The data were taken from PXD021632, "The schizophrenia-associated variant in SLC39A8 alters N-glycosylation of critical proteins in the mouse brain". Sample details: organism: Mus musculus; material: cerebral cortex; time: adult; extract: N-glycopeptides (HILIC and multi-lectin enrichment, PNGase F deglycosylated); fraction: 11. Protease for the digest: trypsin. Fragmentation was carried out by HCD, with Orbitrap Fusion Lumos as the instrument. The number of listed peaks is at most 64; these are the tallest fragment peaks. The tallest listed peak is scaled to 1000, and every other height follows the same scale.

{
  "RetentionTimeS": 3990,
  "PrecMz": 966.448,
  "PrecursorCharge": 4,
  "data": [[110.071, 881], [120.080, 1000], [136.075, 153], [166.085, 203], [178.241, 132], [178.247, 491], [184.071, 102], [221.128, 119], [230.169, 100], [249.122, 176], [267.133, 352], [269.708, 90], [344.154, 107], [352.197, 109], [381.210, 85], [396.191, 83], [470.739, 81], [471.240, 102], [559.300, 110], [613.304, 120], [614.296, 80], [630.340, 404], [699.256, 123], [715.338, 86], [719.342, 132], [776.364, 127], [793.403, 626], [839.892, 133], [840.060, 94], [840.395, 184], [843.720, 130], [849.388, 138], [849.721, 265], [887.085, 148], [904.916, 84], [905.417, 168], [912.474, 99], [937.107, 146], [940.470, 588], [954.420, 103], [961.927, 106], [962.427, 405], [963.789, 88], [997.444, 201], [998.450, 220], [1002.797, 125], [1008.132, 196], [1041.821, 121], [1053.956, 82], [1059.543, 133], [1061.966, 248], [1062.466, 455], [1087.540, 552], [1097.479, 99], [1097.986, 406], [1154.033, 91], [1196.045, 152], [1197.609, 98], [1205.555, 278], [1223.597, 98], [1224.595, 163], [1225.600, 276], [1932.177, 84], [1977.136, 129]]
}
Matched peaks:
110.071 immonium H
120.080 immonium F
136.075 immonium Y
166.085 y1
230.169 intact tag
249.122 y2-H2O
267.133 y2
352.197 ITH internal
396.191 y3-H2O
559.300 b4
630.340 b5
699.256 PDNQED internal
719.342 y12-H2O^2+
793.403 b6
839.892 b13^2+
840.395 b13^2+ isotope
912.474 a7
940.470 b7
961.927 b15^2+
997.444 b16^2+
1059.543 a8
1061.966 b17^2+
1062.466 b17^2+ isotope
1087.540 b8
1097.479 b18^2+
1154.033 b19^2+
1196.045 b20-NH3^2+
1205.555 y10
1224.595 b9
Proposed sequence: (tmt)-AGNSAYFFHPDNQEDAEAITHLFTDVQNSFTF
Reliability: fairly confident
Other possibilities: none close
Mods: a TMT 6/10/11-plex tag on the N-terminus; Theoretical neutral mass: 3861.7750 Da; Matched intensity: 60%; Bond coverage: 15 of 31; Termini: one end was not made by the enzyme; Residues whose order the peaks leave open: A1-S4, P10-Q13, E14-D15, T20-L22, F23-F30